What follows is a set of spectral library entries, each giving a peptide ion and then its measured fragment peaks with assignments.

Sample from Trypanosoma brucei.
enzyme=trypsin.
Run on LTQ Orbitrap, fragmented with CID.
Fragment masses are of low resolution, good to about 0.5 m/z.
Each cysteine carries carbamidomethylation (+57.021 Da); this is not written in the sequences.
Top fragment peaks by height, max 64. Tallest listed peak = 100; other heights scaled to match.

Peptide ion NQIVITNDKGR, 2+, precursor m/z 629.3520
m/z:612.1; intensity:100,
m/z:611.0; intensity:99,
m/z:902.5; intensity:90; ion:y8,
m/z:803.4; intensity:67; ion:y7,
m/z:356.3; intensity:60; ion:b3,
m/z:594.1; intensity:48,
m/z:690.3; intensity:44; ion:y6,
m/z:514.1; intensity:43; ion:b9 2+,
m/z:596.8; intensity:43,
m/z:621.0; intensity:40,
m/z:804.5; intensity:39; ion:y7 M+1,
m/z:597.7; intensity:36,
m/z:620.0; intensity:36; ion:precursor-H2O 2+,
m/z:1015.7; intensity:36; ion:y9,
m/z:615.0; intensity:35,
m/z:243.2; intensity:33; ion:b2,
m/z:903.4; intensity:28; ion:y8 M+1,
m/z:608.6; intensity:28,
m/z:508.5; intensity:27; ion:y9 2+,
m/z:360.2; intensity:26; ion:y3,
m/z:612.9; intensity:26,
m/z:617.1; intensity:25,
m/z:606.8; intensity:25,
m/z:514.9; intensity:23,
m/z:617.9; intensity:22,
m/z:1016.7; intensity:22; ion:y9 M+1,
m/z:589.2; intensity:20; ion:y5,
m/z:691.3; intensity:20; ion:y6 M+1,
m/z:595.0; intensity:18,
m/z:547.4; intensity:18,
m/z:580.0; intensity:17,
m/z:659.3; intensity:16,
m/z:586.5; intensity:16,
m/z:568.9; intensity:16,
m/z:590.5; intensity:15,
m/z:591.1; intensity:15,
m/z:521.2; intensity:15,
m/z:607.7; intensity:14,
m/z:357.3; intensity:14; ion:b3 M+1,
m/z:742.1; intensity:14,
m/z:464.7; intensity:13,
m/z:581.2; intensity:13,
m/z:339.0; intensity:12,
m/z:533.9; intensity:12,
m/z:723.5; intensity:12,
m/z:564.4; intensity:12,
m/z:341.8; intensity:12,
m/z:500.1; intensity:11,
m/z:386.1; intensity:11,
m/z:528.3; intensity:11,
m/z:585.6; intensity:11,
m/z:766.7; intensity:11,
m/z:475.4; intensity:11; ion:y4,
m/z:481.5; intensity:11,
m/z:851.6; intensity:11,
m/z:556.1; intensity:11,
m/z:420.8; intensity:10,
m/z:568.0; intensity:10,
m/z:602.6; intensity:10,
m/z:609.7; intensity:10,
m/z:762.7; intensity:10,
m/z:529.2; intensity:10,
m/z:492.5; intensity:10,
m/z:482.3; intensity:10
ID confidence: 99%

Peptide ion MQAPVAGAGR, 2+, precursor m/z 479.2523
m/z:698.4; intensity:100; ion:y8,
m/z:627.3; intensity:69; ion:y7,
m/z:331.1; intensity:44; ion:b3,
m/z:260.1; intensity:31; ion:b2,
m/z:462.1; intensity:30,
m/z:470.1; intensity:29; ion:precursor-H2O 2+,
m/z:628.5; intensity:27; ion:y7 M+1,
m/z:699.4; intensity:17; ion:y8 M+1,
m/z:470.8; intensity:16,
m/z:460.9; intensity:14,
m/z:243.1; intensity:9; ion:b2-NH3,
m/z:365.0; intensity:8,
m/z:431.3; intensity:8; ion:y5,
m/z:759.4; intensity:7,
m/z:467.5; intensity:7,
m/z:455.5; intensity:7,
m/z:783.6; intensity:6; ion:b9,
m/z:360.4; intensity:6; ion:y4,
m/z:458.4; intensity:6,
m/z:657.9; intensity:5,
m/z:349.7; intensity:5,
m/z:435.1; intensity:5,
m/z:527.3; intensity:5; ion:b5,
m/z:332.2; intensity:4,
m/z:770.5; intensity:4,
m/z:385.3; intensity:4,
m/z:646.4; intensity:4,
m/z:232.2; intensity:4,
m/z:383.0; intensity:4,
m/z:413.6; intensity:3,
m/z:303.7; intensity:3,
m/z:437.7; intensity:3,
m/z:428.1; intensity:3,
m/z:457.6; intensity:3,
m/z:313.4; intensity:3,
m/z:465.3; intensity:3,
m/z:261.1; intensity:3,
m/z:742.4; intensity:3,
m/z:414.3; intensity:3,
m/z:333.5; intensity:3,
m/z:581.3; intensity:3; ion:b6-NH3,
m/z:343.9; intensity:3,
m/z:149.2; intensity:3,
m/z:442.9; intensity:3,
m/z:826.5; intensity:2; ion:y9,
m/z:613.4; intensity:2,
m/z:401.0; intensity:2,
m/z:423.9; intensity:2,
m/z:301.0; intensity:2,
m/z:305.3; intensity:2,
m/z:570.9; intensity:2,
m/z:245.1; intensity:2,
m/z:639.7; intensity:2,
m/z:452.5; intensity:2,
m/z:293.4; intensity:2,
m/z:356.2; intensity:2,
m/z:448.2; intensity:2,
m/z:402.9; intensity:2,
m/z:450.1; intensity:2,
m/z:459.0; intensity:2,
m/z:456.6; intensity:2,
m/z:464.1; intensity:2,
m/z:195.2; intensity:2,
m/z:391.1; intensity:2
ID confidence: 99%

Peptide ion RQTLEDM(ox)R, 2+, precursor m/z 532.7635
m/z:501.0; intensity:100,
m/z:743.4; intensity:90; ion:b6,
m/z:322.2; intensity:30; ion:y2,
m/z:258.1; intensity:30,
m/z:744.5; intensity:18; ion:b6 M+1,
m/z:515.0; intensity:11,
m/z:523.8; intensity:10; ion:precursor-H2O 2+,
m/z:515.8; intensity:8,
m/z:491.8; intensity:6,
m/z:659.4; intensity:6,
m/z:628.4; intensity:4; ion:b5,
m/z:474.1; intensity:4,
m/z:509.5; intensity:4,
m/z:456.5; intensity:4,
m/z:524.5; intensity:4,
m/z:505.2; intensity:3,
m/z:475.9; intensity:3,
m/z:506.2; intensity:3,
m/z:323.2; intensity:3,
m/z:499.7; intensity:3,
m/z:507.4; intensity:3,
m/z:890.5; intensity:2,
m/z:514.0; intensity:2,
m/z:258.9; intensity:2,
m/z:594.1; intensity:2,
m/z:494.7; intensity:2,
m/z:518.0; intensity:2,
m/z:487.6; intensity:2,
m/z:481.2; intensity:2,
m/z:511.3; intensity:2,
m/z:522.2; intensity:2,
m/z:502.2; intensity:2,
m/z:516.4; intensity:1,
m/z:464.6; intensity:1,
m/z:455.1; intensity:1,
m/z:304.3; intensity:1,
m/z:480.2; intensity:1,
m/z:681.2; intensity:1,
m/z:503.4; intensity:1,
m/z:794.1; intensity:1,
m/z:316.1; intensity:1,
m/z:356.0; intensity:1,
m/z:417.9; intensity:1,
m/z:660.4; intensity:1,
m/z:452.6; intensity:1,
m/z:438.5; intensity:1,
m/z:461.0; intensity:1,
m/z:488.7; intensity:1,
m/z:357.3; intensity:1,
m/z:391.1; intensity:1
ID confidence: 95%